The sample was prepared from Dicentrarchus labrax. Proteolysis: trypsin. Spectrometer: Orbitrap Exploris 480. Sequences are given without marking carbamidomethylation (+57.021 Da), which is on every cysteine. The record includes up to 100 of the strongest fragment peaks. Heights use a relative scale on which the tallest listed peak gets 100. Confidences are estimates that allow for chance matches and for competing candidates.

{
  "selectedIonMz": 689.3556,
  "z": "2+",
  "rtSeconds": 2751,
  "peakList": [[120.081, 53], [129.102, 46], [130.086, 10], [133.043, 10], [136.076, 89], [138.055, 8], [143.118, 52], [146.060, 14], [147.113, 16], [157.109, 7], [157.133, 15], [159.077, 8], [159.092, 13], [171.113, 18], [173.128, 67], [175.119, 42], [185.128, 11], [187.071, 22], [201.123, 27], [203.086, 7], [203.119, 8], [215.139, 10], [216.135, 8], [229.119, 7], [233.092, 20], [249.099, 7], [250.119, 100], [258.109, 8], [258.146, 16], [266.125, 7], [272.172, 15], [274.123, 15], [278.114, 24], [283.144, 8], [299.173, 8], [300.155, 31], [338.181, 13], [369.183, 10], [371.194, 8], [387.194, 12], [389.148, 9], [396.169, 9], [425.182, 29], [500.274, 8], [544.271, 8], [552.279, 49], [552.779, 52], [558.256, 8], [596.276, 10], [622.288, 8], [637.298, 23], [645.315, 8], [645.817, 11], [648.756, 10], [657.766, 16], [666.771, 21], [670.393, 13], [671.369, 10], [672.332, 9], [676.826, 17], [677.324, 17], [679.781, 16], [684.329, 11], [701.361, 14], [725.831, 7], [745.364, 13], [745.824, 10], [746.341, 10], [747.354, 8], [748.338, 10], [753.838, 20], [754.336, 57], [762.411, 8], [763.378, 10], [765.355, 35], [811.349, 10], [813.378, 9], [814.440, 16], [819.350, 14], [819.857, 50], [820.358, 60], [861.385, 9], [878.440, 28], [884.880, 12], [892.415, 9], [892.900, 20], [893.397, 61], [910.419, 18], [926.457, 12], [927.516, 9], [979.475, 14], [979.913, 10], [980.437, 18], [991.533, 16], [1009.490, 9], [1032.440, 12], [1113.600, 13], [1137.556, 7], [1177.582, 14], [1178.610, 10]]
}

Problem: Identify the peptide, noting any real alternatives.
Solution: SLGELIQTM(ox)NGAK
Est. probability: 0.99

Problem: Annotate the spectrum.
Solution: 129.102 (y1-H2O); 130.086 (y1-NH3); 147.113 (y1); 173.128 (a2); 201.123 (b2); 258.146 (b3); 369.183 (b4-H2O); 387.194 (b4); 500.274 (b5); 552.279 (y10-NH3++); 552.779 (y10-NH3++ isotope); 637.298 (y6); 701.361 (y7-CH4SO); 747.354 (y7-H2O); 748.338 (y7-NH3); 765.355 (y7); 814.440 (y8-CH4SO); 878.440 (y8); 991.533 (y9); 1177.582 (y11)

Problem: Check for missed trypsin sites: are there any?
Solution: None.